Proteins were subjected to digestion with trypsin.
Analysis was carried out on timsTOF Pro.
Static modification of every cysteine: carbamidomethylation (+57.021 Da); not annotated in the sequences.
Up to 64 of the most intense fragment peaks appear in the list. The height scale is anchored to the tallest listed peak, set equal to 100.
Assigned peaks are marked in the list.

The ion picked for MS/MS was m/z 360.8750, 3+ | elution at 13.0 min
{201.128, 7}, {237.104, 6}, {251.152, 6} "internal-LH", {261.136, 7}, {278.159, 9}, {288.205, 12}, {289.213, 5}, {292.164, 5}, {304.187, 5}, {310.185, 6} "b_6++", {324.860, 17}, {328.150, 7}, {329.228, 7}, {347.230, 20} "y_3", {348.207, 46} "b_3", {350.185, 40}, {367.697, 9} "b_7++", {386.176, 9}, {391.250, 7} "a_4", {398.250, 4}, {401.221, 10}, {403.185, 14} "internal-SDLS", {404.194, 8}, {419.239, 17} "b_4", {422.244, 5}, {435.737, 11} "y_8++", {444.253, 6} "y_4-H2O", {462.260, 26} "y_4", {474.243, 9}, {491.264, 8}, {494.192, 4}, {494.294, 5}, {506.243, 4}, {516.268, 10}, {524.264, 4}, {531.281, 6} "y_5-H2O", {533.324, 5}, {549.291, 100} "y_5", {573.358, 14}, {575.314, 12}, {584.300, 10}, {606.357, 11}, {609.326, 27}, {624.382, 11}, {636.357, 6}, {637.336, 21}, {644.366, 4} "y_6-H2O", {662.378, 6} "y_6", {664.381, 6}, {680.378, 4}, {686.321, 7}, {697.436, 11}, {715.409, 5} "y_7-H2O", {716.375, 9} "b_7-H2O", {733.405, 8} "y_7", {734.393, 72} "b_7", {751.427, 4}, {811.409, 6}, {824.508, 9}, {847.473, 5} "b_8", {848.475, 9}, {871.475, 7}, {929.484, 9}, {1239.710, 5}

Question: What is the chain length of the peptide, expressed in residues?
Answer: Number of residues: 10.

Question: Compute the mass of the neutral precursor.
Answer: 1079.603 Da, where the mass equals 3 times (m/z − 1.00728).

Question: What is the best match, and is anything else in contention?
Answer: PLHAISDLSK, probability 99%

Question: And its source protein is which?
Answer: H(+)-transporting two-sector ATPase (AM587_10013361, W2I7V0), residues 101 to 110.

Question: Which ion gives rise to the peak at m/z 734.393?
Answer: m/z 734.393 is assigned as b_7, that is, the first 7 residues (PLHAISD), charge 1+.